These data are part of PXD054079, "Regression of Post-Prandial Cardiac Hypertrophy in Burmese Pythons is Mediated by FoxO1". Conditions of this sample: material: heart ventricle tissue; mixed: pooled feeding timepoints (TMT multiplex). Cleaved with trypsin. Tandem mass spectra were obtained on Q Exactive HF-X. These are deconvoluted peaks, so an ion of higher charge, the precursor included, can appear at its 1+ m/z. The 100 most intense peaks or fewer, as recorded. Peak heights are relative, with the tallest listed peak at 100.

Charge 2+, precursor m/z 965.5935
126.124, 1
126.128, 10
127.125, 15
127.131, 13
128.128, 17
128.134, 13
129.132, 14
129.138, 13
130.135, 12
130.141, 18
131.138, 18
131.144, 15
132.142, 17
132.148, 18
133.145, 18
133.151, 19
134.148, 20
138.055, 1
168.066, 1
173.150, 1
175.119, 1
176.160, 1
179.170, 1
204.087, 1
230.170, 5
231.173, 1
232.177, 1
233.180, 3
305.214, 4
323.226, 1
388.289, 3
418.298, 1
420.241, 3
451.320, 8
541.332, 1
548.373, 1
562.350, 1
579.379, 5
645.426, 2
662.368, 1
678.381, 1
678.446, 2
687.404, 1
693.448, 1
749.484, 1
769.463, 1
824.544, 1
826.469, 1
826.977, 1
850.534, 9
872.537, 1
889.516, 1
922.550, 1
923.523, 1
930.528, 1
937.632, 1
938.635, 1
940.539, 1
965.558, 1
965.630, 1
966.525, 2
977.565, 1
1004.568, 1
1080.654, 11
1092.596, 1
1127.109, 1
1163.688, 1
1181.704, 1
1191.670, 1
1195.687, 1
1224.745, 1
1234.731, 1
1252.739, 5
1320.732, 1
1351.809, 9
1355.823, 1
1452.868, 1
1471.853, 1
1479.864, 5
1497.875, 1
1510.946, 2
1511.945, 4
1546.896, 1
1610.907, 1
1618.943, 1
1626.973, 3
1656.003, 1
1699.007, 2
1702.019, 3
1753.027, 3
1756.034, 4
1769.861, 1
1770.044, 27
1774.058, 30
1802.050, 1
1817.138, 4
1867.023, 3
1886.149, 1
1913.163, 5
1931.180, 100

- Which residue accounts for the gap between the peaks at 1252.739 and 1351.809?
  A residue mass of 99.068, that of valine (V), matches the observed gap of 99.070.

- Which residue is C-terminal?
  Lysine [K].

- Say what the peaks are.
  {"134.148": "reporter ion", "133.151": "reporter ion", "132.148": "reporter ion", "131.138": "reporter ion", "130.141": "reporter ion", "133.145": "reporter ion", "128.128": "reporter ion", "132.142": "reporter ion", "131.144": "reporter ion", "127.125": "reporter ion", "129.132": "reporter ion", "128.134": "reporter ion", "129.138": "reporter ion", "127.131": "reporter ion", "130.135": "reporter ion", "1080.654": "b4", "126.128": "reporter ion", "1351.809": "b7", "850.534": "y5", "451.320": "y1", "1252.739": "b6", "1479.864": "b8", "579.379": "y2", "305.214": "tag ion", "420.241": "b1", "678.446": "y3", "1510.946": "y8", "749.484": "y4", "1181.704": "b5", "562.350": "y2-NH3", "1234.731": "b6-H2O", "1163.688": "b5-H2O", "938.635": "a3+i", "937.632": "a3", "824.544": "a2", "126.124": "reporter ion", "1224.745": "a6"}

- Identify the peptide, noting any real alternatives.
    (tmtpro)-DK(tmtpro)IDTAVQK(tmtpro) (prob. 99%)